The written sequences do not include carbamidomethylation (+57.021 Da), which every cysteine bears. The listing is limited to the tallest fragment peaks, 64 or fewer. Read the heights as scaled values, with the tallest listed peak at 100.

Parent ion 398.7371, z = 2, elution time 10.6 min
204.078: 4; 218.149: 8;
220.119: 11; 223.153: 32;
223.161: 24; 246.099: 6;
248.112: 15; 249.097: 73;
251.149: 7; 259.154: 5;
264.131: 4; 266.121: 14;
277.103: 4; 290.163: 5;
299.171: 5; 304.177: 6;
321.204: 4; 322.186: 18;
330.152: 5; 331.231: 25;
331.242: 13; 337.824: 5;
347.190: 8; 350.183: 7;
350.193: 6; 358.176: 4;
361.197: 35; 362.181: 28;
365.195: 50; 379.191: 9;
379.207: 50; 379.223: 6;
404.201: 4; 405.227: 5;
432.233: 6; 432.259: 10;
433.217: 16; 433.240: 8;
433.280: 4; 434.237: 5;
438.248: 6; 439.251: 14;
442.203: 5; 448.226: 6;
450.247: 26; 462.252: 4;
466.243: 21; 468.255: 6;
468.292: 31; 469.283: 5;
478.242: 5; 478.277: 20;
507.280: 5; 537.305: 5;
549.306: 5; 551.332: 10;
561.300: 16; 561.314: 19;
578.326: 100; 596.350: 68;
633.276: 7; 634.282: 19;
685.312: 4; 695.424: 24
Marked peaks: 218.149 [y2], 290.163 [b5(2+)], 322.186 [internal-HIA], 331.231 [y3], 365.195 [internal-VQH], 379.207 [internal-QHI], 438.248 [a4], 448.226 [b4-H2O], 450.247 [internal-QHIA], 466.243 [b4], 468.292 [y4], 478.277 [internal-VQHI], 561.314 [b5-H2O], 596.350 [y5], 695.424 [y6]
First choice: TVQHIAK
ID confidence: almost certain
Modified residues: none; Calculated mass: 795.4603 Da; Share of listed intensity explained: 38%; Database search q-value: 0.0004; Measured neutral mass: 795.460 Da; Order taken from the database: A6-K7

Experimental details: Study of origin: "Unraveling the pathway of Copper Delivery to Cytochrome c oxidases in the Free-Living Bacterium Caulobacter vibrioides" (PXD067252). Organism: Caulobacter vibrioides NA1000. Sample conditions: strain: NA1000; material: whole cells. Protease for the digest: trypsin. Instrument used: timsTOF Pro.